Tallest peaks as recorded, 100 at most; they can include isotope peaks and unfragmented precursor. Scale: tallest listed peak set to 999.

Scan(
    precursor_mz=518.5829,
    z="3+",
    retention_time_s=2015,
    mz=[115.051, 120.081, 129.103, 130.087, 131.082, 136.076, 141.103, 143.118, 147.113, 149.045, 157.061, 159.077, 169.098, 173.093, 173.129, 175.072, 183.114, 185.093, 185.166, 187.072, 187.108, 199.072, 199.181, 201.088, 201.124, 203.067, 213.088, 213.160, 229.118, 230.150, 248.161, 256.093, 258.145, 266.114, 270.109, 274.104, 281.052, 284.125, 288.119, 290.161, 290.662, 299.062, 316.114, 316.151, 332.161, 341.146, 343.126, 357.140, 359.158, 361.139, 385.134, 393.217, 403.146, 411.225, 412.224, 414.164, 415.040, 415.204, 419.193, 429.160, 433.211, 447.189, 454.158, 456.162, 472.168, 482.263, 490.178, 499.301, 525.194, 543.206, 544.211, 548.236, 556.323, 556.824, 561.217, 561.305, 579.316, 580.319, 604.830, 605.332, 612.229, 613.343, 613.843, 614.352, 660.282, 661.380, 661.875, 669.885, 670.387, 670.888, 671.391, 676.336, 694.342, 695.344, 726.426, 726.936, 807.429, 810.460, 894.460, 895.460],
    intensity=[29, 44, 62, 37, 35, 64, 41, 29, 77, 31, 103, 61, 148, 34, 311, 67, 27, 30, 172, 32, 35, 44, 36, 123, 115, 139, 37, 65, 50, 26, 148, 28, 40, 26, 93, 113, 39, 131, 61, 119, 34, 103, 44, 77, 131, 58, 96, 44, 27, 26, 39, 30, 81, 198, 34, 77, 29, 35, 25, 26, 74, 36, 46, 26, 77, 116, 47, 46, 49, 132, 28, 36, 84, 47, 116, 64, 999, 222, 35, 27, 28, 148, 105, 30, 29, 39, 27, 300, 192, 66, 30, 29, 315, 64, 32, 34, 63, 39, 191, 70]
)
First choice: SDAESAVSIDPAYTK
Certainty: confident
Other candidates: -
Modified residues: none
Formula: C66H104N16O27
Calculated monoisotopic mass: 1552.7257 Da
Share of listed intensity explained: 68%
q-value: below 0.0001
Observed mass: 1552.727 Da
Assigned peaks:
129.10 y1-H2O+
130.09 y1-NH3+
131.08 int(SA-CO)
136.08 immonium Y
141.10 int(PA-CO)
147.11 y1+
159.08 int(SA)
169.10 int(PA)
173.09 int(AE-CO)
173.13 int(SI-CO)
175.07 a2+
183.11 int(SI-H2O)
185.09 int(DP-CO)
187.07 int(DA)
187.11 int(VS)
201.09 int(AE)
201.12 int(SI)
203.07 b2+
213.09 int(DP)
229.12 int(ID)
230.15 y2-H2O+
248.16 y2+
256.09 b3-H2O+
258.15 int(SAV)
270.11 int(AES-H2O)
274.10 b3+
284.13 int(DPA)
288.12 int(AES)
290.16 y5++
290.66 y5++ isotope
316.11 int(DAE)
316.15 int(SID)
332.16 int(PAY)
359.16 int(AESA)
385.13 b4-H2O+
393.22 y3-H2O+
403.15 b4+
411.23 y3+
412.22 y3+ isotope
433.21 int(PAYT)
447.19 int(DPAY)
472.17 b5-H2O+
482.26 y4+
490.18 b5+
543.21 b6-H2O+
544.21 b6-H2O+ isotope
561.22 b6+
561.31 y5-H2O+
579.32 y5+
580.32 y5+ isotope
660.28 b7+
676.34 y13++
694.34 y6+
695.34 y6+ isotope
807.43 y7+
894.46 y8+
895.46 y8+ isotope

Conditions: Organism of origin: Fusarium graminearum. The sample: extract: stress granule-enriched fraction. Peptides were produced with trypsin as the protease. Mass spectrometer: Q Exactive.